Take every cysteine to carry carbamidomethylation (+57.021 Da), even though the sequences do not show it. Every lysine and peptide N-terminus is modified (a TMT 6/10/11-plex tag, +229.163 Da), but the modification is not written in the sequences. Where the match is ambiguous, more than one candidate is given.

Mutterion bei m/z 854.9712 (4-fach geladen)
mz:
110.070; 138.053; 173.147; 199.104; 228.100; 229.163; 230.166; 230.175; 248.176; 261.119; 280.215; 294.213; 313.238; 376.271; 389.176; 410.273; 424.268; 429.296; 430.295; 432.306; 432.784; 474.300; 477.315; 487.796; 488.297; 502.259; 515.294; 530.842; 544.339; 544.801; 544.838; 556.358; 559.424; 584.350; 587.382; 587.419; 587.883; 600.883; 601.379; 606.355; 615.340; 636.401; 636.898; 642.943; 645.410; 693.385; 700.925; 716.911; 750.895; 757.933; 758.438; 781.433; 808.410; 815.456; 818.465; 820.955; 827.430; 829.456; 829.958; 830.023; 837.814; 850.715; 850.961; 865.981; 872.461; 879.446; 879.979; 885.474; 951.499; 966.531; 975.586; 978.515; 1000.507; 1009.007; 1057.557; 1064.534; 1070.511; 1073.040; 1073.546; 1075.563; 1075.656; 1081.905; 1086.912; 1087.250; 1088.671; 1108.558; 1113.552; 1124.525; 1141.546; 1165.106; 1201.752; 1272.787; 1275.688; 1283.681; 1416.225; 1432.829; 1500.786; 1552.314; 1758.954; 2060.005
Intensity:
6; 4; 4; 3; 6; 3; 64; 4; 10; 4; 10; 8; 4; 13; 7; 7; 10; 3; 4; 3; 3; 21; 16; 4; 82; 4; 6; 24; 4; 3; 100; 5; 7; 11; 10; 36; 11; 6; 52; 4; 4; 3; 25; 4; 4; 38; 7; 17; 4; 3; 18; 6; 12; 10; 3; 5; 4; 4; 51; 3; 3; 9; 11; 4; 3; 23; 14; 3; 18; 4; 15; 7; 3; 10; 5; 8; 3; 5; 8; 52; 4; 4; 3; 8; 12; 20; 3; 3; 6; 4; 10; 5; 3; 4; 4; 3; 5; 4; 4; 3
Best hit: KPYQLIAQDNEPEKPVADSETK (0.99)
Mods: only the fixed ones
Error: -13.3 ppm
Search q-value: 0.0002
Protein: Excitatory amino acid transporter 1 (Slc1a3, P56564)
Location: 521-542
Peak identities: y1 (376.27); y2 (477.32); y3 (606.36); y4 (693.39); y5 (808.41); y6 (879.45); y7 (978.52); y8 (1075.56); y9 (1432.83); y9++ (716.91); y10++ (781.43); y11++ (829.96); y13++ (951.50); y14++ (1009.01); y15++ (1073.04); y16++ (1108.56); y17++ (1165.11); b1 (587.42); b1++ (294.21); b3++ (424.27); b4 (975.59); b4++ (488.30); b5 (1088.67); b5++ (544.84); b6 (1201.75); b6++ (601.38); b7 (1272.79); b7++ (636.90); b8++ (700.93); b9++ (758.44); b10++ (815.46); b11 (1758.95); b11++ (879.98); y8-H2O (1057.56); y11-H2O++ (820.96); y12-H2O++ (885.47); y14-NH3++ (1000.51); y15-NH3++ (1064.53); a1 (559.42); precursor-NH3++++ (850.72); int. PY (261.12); int. PYQ (389.18); int. PYQL (502.26); int. PEK (584.35); int. PYQLI (615.34); whole tag (230.17); precursor-NH3++++ isotope (850.96); y15++ isotope (1073.55)

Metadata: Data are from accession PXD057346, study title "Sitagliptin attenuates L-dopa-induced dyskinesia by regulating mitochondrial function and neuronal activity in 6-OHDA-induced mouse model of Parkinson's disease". Biological source: Mus musculus. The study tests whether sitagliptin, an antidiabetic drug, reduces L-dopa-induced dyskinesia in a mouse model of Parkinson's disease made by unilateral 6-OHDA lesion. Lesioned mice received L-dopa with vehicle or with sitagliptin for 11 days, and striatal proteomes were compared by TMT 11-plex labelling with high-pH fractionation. Recorded for this sample: run type: fraction series; material: striatum; mixed conditions: vehicle + L-dopa and sitagliptin + L-dopa; fraction: fraction 03. Digestion protease: trypsin. Instrument: Orbitrap Exploris 240, HCD.